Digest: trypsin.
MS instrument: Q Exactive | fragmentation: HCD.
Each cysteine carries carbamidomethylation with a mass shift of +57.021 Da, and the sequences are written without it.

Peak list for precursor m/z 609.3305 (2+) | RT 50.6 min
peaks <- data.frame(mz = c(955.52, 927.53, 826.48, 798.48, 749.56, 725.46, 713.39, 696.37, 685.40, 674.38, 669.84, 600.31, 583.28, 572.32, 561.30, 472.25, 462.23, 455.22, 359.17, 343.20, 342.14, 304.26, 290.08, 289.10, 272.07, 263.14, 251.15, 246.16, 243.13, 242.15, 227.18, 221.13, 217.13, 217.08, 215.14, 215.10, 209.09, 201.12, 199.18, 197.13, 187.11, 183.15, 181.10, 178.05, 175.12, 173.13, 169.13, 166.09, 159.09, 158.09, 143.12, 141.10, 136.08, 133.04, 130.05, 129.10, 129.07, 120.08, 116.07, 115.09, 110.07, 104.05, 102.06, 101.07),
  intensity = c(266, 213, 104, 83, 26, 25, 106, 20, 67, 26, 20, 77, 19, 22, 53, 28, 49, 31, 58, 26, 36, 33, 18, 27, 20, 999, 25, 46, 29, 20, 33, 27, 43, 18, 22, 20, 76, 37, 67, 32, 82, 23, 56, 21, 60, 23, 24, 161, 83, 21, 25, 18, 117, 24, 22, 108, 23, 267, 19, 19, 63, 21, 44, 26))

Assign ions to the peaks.
ion	m/z
y1	166.09
y2	263.14
b3	359.17
b4	472.25
b5	600.31
b6	713.39
b7	826.48
b8	955.52
b3-NH3	342.14
b4-NH3	455.22
b5-NH3	583.28
b6-NH3	696.37
a5	572.32
a6	685.40
a7	798.48
a8	927.53
int(LL-CO)	199.18
int(LE-CO)	215.14
int(LL)	227.18
int(LQ)	242.15
int(LE)	243.13
Imm-Q	101.07
Imm-E	102.06
Imm-F	120.08

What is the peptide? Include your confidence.
SDRLQLLEPF (99%)

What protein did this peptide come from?
Aconitate hydratase, mitochondrial (A0A1I8GD75), residues 580 to 589; number of other genes with the same peptide: 3.